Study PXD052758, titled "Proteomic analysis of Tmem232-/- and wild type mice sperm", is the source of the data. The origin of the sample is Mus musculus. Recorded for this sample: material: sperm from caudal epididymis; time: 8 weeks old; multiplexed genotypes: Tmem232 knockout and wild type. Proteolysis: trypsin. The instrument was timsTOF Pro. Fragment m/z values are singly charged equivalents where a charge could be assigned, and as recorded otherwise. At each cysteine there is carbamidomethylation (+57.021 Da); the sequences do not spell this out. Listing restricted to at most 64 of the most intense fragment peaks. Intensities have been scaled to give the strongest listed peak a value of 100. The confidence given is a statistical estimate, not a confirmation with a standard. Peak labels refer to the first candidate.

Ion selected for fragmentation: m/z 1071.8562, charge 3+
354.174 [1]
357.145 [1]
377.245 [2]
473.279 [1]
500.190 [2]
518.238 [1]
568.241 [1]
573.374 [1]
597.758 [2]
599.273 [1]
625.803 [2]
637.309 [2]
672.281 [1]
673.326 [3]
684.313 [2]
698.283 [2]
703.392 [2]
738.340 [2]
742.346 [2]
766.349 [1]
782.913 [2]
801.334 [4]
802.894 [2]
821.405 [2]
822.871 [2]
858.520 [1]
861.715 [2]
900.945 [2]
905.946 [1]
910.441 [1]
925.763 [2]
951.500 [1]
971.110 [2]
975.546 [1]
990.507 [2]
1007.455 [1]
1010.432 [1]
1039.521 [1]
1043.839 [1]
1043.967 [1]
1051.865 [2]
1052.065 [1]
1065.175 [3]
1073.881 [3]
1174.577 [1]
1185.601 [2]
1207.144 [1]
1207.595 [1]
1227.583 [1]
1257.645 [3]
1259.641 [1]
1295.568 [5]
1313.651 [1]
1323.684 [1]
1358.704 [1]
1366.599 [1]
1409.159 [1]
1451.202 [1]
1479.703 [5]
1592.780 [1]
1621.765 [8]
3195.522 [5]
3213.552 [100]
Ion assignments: no ion series assigned
Peptide call: unidentified